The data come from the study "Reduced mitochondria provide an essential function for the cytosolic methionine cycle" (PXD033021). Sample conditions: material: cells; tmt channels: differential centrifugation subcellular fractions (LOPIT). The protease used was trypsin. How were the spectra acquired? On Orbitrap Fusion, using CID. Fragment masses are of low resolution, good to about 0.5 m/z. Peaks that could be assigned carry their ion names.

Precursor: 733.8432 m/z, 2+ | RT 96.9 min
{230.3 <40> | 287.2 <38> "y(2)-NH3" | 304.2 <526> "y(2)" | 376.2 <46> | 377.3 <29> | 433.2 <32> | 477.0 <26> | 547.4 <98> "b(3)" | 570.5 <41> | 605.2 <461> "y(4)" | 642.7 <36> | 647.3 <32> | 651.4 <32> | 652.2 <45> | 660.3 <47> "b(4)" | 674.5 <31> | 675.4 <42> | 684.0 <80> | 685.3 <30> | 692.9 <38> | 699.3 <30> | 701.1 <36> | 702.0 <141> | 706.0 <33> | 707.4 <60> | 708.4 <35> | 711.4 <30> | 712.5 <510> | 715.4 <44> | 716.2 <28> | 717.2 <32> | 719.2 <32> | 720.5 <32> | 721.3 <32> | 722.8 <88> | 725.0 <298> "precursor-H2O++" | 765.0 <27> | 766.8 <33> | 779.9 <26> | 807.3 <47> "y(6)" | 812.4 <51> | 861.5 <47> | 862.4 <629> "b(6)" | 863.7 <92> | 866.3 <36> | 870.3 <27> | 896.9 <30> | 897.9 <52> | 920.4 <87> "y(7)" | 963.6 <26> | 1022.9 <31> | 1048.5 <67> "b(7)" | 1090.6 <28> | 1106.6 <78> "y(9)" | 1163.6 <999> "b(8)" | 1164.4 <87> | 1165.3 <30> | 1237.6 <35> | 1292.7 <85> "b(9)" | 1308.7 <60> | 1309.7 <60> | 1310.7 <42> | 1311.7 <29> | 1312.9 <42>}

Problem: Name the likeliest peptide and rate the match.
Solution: [+229.1629]-MGELSDWDER
How sure: 99%

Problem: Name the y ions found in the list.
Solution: y2, y4, y6, y7 and y9.